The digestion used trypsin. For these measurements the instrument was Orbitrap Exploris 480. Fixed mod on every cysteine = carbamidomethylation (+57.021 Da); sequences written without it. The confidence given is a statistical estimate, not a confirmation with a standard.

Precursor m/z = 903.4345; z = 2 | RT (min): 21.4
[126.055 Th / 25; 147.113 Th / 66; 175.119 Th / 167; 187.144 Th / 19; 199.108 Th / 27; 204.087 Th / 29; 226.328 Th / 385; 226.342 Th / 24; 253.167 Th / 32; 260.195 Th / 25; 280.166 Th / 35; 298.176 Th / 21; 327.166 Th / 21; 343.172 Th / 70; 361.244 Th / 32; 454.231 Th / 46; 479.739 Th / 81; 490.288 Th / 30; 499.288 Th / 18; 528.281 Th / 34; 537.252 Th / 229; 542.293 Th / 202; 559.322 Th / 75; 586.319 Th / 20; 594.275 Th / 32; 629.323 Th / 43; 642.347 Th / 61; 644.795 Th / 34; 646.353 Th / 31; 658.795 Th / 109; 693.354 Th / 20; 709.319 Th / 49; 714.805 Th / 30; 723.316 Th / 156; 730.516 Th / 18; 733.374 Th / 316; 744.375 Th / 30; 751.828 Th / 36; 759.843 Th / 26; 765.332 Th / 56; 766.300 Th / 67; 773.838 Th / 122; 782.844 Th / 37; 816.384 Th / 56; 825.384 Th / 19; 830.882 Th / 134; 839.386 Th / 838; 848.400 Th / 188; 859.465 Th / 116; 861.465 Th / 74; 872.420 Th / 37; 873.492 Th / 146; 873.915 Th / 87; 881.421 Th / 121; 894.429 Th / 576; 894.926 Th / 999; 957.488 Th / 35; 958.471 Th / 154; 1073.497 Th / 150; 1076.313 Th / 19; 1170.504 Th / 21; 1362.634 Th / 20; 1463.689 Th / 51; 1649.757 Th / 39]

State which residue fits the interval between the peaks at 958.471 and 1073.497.
Peak-to-peak difference 115.026; matches aspartate (D), residue mass 115.027.

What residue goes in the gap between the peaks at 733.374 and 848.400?
Difference 115.026, in line with aspartate (D) (residue mass 115.027).

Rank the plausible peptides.
RGETSGRVDDNEETIK
Confidence: 0.99
Other possibilities: none close

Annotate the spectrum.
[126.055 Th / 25 ?; 147.113 Th / 66 y1; 175.119 Th / 167 ?; 187.144 Th / 19 ?; 199.108 Th / 27 ?; 204.087 Th / 29 ?; 226.328 Th / 385 ?; 226.342 Th / 24 ?; 253.167 Th / 32 ?; 260.195 Th / 25 y2; 280.166 Th / 35 ?; 298.176 Th / 21 ?; 327.166 Th / 21 ?; 343.172 Th / 70 b3; 361.244 Th / 32 y3; 454.231 Th / 46 ?; 479.739 Th / 81 b9^2; 490.288 Th / 30 y4; 499.288 Th / 18 ?; 528.281 Th / 34 ?; 537.252 Th / 229 b10^2; 542.293 Th / 202 ?; 559.322 Th / 75 ?; 586.319 Th / 20 ?; 594.275 Th / 32 b11^2; 629.323 Th / 43 ?; 642.347 Th / 61 ?; 644.795 Th / 34 ?; 646.353 Th / 31 ?; 658.795 Th / 109 b12^2; 693.354 Th / 20 ?; 709.319 Th / 49 ?; 714.805 Th / 30 b13-NH3^2; 723.316 Th / 156 b13^2; 730.516 Th / 18 ?; 733.374 Th / 316 y6; 744.375 Th / 30 b7; 751.828 Th / 36 ?; 759.843 Th / 26 ?; 765.332 Th / 56 b14-NH3^2; 766.300 Th / 67 ?; 773.838 Th / 122 b14^2; 782.844 Th / 37 ?; 816.384 Th / 56 y15-H2O^2; 825.384 Th / 19 y15^2; 830.882 Th / 134 ?; 839.386 Th / 838 ?; 848.400 Th / 188 y7; 859.465 Th / 116 ?; 861.465 Th / 74 ?; 872.420 Th / 37 ?; 873.492 Th / 146 ?; 873.915 Th / 87 ?; 881.421 Th / 121 ?; 894.429 Th / 576 precursor-H2O^2; 894.926 Th / 999 precursor-NH3^2; 957.488 Th / 35 ?; 958.471 Th / 154 b9; 1073.497 Th / 150 b10; 1076.313 Th / 19 ?; 1170.504 Th / 21 b11-NH3; 1362.634 Th / 20 ?; 1463.689 Th / 51 y13; 1649.757 Th / 39 y15]

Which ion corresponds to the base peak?
For m/z 894.926, the assignment is precursor-NH3^2: the whole peptide after loss of ammonia.

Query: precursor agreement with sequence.
Computed m/z 903.4348, giving -0.4 ppm error.